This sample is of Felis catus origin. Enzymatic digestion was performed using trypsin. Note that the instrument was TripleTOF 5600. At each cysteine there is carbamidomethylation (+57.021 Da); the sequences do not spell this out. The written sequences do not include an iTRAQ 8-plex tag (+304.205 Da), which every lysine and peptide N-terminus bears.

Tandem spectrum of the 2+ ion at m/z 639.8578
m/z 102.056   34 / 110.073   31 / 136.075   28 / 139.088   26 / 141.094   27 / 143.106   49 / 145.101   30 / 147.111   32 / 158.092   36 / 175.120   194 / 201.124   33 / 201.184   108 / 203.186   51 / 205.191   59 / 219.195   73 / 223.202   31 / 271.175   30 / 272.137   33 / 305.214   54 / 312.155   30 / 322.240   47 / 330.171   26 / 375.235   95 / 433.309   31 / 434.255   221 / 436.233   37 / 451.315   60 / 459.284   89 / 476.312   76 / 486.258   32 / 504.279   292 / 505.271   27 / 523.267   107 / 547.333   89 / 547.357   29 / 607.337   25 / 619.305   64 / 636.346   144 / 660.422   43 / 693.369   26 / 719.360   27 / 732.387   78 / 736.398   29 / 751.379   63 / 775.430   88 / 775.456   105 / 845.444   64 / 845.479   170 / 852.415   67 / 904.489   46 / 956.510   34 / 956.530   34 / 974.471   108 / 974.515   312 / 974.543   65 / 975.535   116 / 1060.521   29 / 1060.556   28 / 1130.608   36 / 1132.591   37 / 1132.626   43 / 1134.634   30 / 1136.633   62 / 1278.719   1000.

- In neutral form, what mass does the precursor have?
  1277.701 Da [(m/z − 1.00728) × 2].

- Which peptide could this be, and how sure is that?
  EILDESLR (confidence 0.99)

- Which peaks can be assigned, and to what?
  175.120 = y1 | 375.235 = y3 | 504.279 = y4 | 619.305 = y5 | 732.387 = y6 | 845.479 = y7 | 434.255 = b1 | 547.333 = b2 | 660.422 = b3 | 775.456 = b4 | 904.489 = b5 | 158.092 = y1-NH3 | 271.175 = y2-NH3 | 1278.719 = precursor | 102.056 = imm. E | 305.214 = whole tag